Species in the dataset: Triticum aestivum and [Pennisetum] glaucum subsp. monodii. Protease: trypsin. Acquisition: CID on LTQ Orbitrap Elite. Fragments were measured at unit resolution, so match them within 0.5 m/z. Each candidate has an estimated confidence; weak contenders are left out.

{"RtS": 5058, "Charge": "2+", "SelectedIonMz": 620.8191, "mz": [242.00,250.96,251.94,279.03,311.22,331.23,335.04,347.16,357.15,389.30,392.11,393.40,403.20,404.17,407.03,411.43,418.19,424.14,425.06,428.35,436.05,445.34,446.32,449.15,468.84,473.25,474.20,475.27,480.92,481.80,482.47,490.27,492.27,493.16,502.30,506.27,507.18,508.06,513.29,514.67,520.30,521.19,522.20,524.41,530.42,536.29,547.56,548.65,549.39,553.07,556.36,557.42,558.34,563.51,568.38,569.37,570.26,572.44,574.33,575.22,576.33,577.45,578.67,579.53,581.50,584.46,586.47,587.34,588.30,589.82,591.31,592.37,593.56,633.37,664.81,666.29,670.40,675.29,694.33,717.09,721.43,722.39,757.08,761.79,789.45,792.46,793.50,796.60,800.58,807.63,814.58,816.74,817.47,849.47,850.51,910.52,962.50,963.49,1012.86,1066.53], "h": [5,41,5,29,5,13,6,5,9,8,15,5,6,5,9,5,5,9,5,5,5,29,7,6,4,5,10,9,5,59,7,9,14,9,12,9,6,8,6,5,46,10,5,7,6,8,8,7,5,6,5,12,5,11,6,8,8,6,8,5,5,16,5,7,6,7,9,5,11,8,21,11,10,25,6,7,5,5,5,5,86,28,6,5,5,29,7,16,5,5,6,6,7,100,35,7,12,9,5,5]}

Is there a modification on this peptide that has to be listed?
None to report.

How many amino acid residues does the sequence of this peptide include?
Its length is 11 residues.

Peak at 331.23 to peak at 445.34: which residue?
The two peaks differ by 114.11; this matches asparagine (N), residue mass 114.04.

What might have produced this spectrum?
DYIGALYNGVR - 99%

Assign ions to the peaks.
* 250.96 = a2
* 279.03 = b2
* 331.23 = y3
* 392.11 = b3
* 445.34 = y4
* 446.32 = y4 13C
* 449.15 = b4
* 481.80 = y9++
* 492.27 = a5
* 502.30 = b5-H2O
* 520.30 = b5
* 521.19 = b5 13C
* 563.51 = y10++
* 591.31 = y5-NH3
* 633.37 = b6
* 721.43 = y6
* 722.39 = y6 13C
* 792.46 = y7
* 793.50 = y7 13C
* 849.47 = y8
* 850.51 = y8 13C
* 910.52 = b8
* 962.50 = y9
* 963.49 = y9 13C
* 1066.53 = b10

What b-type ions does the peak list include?
b2, b3, b4, b5, b6, b8 and b10.

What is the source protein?
GH18 domain-containing protein (LOC123167222, A0A3B5ZRR5, Triticum aestivum), residues 42 to 52; the same sequence is also encoded elsewhere (other genes: 2).

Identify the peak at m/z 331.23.
m/z 331.23 is labelled y3, which refers to the last 3 residues (GVR), charge 1+.

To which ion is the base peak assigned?
m/z 849.47 is labelled y8, which refers to the last 8 residues (GALYNGVR), charge 1+.